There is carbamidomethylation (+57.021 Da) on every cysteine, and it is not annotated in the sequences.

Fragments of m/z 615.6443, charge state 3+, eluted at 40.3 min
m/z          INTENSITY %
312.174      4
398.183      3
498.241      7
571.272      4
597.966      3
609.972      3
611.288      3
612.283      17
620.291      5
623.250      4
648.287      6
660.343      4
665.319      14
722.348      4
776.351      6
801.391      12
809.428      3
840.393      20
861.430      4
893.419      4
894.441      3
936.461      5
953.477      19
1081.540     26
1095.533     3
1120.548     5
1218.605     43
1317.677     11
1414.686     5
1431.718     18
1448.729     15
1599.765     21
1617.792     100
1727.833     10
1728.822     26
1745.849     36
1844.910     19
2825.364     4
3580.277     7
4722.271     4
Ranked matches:
  VQWNVHQLDLNEGHR (prob. 99%)
PTMs: none
Calculated monoisotopic mass: 1843.9078 Da
Matched intensity: 78%
Bond coverage: 12 of 14
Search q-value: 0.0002
Observed mass: 1843.911 Da
Order not shown by the fragments: E12-G13, H14-R15
Peak labels: 1617.792 [y13] | 1218.605 [y10] | 1745.849 [y14] | 1081.540 [y9] | 1728.822 [y14-NH3] | 1599.765 [y13-H2O] | 840.393 [y7] | 1844.910 [p] | 953.477 [y8] | 1431.718 [y12] | 612.283 [y5] | 1317.677 [y11] | 1727.833 [y14-H2O] | 498.241 [y4] | 936.461 [y8-NH3] | 1414.686 [y12-NH3] | 1120.548 [b9] | 312.174 [y2] | 609.972 [p-NH3+++]

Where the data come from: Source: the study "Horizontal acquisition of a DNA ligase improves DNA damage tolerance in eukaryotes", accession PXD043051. Derived from Adineta vaga. The sample: material: whole animal soluble protein extract. Proteolysis was carried out with trypsin. Acquisition instrument: timsTOF Pro.